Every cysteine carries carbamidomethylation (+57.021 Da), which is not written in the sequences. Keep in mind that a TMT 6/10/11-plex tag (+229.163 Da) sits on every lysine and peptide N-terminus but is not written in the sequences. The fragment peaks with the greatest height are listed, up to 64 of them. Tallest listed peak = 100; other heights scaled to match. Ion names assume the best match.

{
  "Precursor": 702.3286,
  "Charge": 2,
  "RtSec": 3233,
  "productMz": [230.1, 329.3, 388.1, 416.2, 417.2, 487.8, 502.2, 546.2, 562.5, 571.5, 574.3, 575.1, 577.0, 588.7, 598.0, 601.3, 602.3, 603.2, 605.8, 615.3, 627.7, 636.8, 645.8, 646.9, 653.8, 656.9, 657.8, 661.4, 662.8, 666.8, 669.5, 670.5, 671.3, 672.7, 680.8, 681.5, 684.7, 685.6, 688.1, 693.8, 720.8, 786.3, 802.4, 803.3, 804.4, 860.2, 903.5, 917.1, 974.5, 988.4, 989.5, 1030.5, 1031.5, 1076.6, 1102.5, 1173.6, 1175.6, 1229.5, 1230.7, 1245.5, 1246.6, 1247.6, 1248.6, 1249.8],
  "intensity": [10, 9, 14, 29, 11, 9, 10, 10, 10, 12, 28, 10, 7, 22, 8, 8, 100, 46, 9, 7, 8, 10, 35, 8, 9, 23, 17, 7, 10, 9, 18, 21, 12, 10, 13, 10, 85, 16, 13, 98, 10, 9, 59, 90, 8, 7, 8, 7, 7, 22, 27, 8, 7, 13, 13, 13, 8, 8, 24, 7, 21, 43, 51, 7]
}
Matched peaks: {"802.4": "y9", "988.4": "y11 +GE", "416.2": "b2 +GE", "602.3": "b4 +GE", "1030.5": "b9", "1229.5": "b12 +AAG", "388.1": "a2", "574.3": "a4", "693.8": "p-H2O++", "417.2": "b2 13C", "603.2": "b4 13C"}
Top candidate: GEGEPCGGGAAGR [good, 90%]
Theoretical neutral mass: 1402.6462 Da | Precursor error: -2.5 ppm | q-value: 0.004 | Protein match: Insulin-like growth factor binding protein 7 (Igfbp7, F1M9B2) | Protein positions: 157-169 | Species: Rattus norvegicus | Neutral mass: 1402.643 Da | Residues whose order the peaks leave open: G1-E2, G3-E4, P5-G9, A10-G12

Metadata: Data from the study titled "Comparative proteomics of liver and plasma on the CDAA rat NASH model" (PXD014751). The sample was prepared from Rattus norvegicus. Experimental condition: strain: Han Wistar (RjHan:WI); time: 12 weeks on diet; diet: CDAA and CSAA animals mixed in one TMT plex. The digesting enzyme was trypsin. Mass spectrometer Orbitrap Fusion Lumos, fragmentation CID. Fragment masses are of low resolution, good to about 0.5 m/z.